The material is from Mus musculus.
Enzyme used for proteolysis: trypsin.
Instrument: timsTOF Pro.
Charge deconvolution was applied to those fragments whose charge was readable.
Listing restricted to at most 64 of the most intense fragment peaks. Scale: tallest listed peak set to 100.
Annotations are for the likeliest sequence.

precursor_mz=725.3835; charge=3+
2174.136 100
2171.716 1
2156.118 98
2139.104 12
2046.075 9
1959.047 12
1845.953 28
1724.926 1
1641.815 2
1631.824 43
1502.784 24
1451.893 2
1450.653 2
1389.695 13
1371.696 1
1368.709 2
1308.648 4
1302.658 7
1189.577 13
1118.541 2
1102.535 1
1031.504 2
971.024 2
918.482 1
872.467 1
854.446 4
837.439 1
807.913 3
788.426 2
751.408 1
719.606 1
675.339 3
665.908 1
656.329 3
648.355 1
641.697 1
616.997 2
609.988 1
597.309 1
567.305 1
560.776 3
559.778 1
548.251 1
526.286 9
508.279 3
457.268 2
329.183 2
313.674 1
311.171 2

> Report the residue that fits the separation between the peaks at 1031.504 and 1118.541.
Between the peaks lies a gap of 87.037, matching serine (S), for which the residue mass is 87.032.

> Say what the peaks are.
675.339 → y6
788.426 → y7 +L
1031.504 → y9 +NE
1118.541 → y10 +S
559.778 → y10^2
1189.577 → y11 +A
1302.658 → y12 +L
1389.695 → y13 +S
1502.784 → y14 +L
1631.824 → y15 +E
1845.953 → y16 +K[hydroxyisobutyryl]
1959.047 → y17 +L
2046.075 → y18 +S
329.183 → b3 +QSL
872.467 → b7
1371.696 → y13-18
807.913 → y15-17^2
971.024 → y17-18^2
311.171 → b3-18
526.286 → b4-17
854.446 → b7-18
1368.709 → b12-18
1724.926 → b15-18
2174.136 → p
457.268 → internal-LK[hydroxyisobutyryl]E

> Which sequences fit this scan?
QSLK[hydroxyisobutyryl]ELSLASNELKDEGAR - fairly high